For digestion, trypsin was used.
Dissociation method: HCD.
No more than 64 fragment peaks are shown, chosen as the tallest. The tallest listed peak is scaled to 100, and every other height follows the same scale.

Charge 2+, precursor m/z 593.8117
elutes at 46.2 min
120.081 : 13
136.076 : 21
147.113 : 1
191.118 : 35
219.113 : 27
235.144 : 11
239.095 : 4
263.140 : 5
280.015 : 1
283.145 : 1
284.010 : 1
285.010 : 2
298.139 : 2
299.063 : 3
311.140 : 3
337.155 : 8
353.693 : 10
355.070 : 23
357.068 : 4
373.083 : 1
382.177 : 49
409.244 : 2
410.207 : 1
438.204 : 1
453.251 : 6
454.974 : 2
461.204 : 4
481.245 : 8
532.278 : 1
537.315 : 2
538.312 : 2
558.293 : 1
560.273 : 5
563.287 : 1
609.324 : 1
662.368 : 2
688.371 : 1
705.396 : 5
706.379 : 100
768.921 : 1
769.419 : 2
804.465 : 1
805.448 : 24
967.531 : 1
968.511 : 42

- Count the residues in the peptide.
  Residue count: 10.

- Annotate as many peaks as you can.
  - imm. F, 120.081
- imm. Y, 136.076
- y1, 147.113
- a2, 191.118
- b2, 219.113
- int(YV-CO), 235.144
- int(YV), 263.140
- int(FY-CO), 283.145
- int(PAQ[Deamidated]), 298.139
- int(FY), 311.140
- y6^2, 353.693
- b3, 382.177
- y3, 409.244
- int(FYV), 410.207
- a4, 453.251
- int(PAQ[Deamidated]Y), 461.204
- b4, 481.245
- y9^2, 558.293
- int(PAQ[Deamidated]YV), 560.273
- y5, 609.324
- y6, 706.379
- y7, 805.448
- y8, 968.511

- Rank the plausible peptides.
  AFYVPAQ[Deamidated]YVK - high, 99%

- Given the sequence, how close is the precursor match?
  Computed m/z 593.8108, giving +1.5 ppm error.

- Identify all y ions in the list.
  y1, y3, y5, y6, y7, y8 and y9.